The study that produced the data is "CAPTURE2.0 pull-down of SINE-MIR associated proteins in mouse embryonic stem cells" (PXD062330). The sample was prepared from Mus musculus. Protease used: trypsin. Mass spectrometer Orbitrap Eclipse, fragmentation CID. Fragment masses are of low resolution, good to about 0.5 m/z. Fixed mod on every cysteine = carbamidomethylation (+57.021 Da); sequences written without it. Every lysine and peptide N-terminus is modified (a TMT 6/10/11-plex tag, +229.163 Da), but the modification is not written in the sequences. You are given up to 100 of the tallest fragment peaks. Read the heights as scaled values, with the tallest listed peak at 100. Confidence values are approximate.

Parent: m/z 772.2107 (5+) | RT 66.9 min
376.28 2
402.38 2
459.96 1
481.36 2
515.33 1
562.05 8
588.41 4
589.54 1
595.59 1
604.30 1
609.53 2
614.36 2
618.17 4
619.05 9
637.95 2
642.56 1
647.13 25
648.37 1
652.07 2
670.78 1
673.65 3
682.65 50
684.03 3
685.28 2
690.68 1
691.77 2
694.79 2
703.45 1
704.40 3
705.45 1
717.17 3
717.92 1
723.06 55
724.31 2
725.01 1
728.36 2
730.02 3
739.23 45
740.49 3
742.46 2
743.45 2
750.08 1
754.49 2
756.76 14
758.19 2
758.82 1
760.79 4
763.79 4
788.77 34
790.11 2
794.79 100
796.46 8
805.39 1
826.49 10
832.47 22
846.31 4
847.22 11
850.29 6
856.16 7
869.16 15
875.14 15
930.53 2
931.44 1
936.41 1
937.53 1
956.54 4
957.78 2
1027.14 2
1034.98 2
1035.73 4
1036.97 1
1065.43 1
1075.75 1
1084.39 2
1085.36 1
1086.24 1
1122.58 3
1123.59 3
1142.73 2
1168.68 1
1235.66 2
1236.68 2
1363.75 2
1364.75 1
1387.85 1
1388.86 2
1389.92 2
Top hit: FGQAATMEGIGAIGGTPPAFNRPAPGAEFAPNKR
How sure: 0.99
Lower-ranked matches: none
PTMs: only the fixed ones; Molecular formula: C167[13C]8H272N46[15N]2O48S; Theoretical neutral mass: 3856.0248 Da; Backbone bonds with an ion: 9 of 33; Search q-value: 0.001; From protein: Non-POU domain-containing octamer-binding protein (Nono, Q99K48); Residues: 437-470; Taxon: Mus musculus; Neutral mass: 3856.017 Da
Explained peaks:
562.05: b9++ or b3
647.13: b11++
682.65: b12++
704.40: b5
705.45: b5 M+1
723.06: y18+++
739.23: b13++
742.46: y12++
756.76: y19+++
794.79: y21+++
796.46: y5-H2O
826.49: y22-H2O+++ or y22-NH3+++
832.47: y22+++
875.14: y24+++
1122.58: b9
1235.66: b10
1236.68: b10 M+1